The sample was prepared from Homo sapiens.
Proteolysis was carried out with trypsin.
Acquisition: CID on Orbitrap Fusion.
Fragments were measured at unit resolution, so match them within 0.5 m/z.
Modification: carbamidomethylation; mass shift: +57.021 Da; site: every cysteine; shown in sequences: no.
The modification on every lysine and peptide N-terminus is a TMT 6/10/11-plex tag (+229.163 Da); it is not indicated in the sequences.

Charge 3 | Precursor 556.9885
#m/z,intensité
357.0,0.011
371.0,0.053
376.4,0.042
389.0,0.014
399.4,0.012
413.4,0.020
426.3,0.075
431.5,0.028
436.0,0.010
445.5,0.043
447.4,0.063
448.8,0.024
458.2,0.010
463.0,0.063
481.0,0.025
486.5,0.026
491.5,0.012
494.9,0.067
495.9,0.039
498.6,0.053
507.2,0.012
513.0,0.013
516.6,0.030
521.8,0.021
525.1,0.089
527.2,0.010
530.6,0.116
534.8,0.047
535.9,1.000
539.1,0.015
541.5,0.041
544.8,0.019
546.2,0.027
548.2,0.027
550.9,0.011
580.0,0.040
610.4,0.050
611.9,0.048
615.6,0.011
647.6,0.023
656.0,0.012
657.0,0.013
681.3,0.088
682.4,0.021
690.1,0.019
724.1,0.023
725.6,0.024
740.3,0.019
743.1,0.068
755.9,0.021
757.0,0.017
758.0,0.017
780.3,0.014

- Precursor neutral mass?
  Neutral mass = 3 × (m/z − 1.00728) = 1667.944 Da.

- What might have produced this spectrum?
  RM[Oxidation]ENLVAYAK (prob. 0.99)

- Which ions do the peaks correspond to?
  376.4 → y1
530.6 → b7²⁺
610.4 → y3
681.3 → y4
682.4 → y4 M+1

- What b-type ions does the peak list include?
  b7.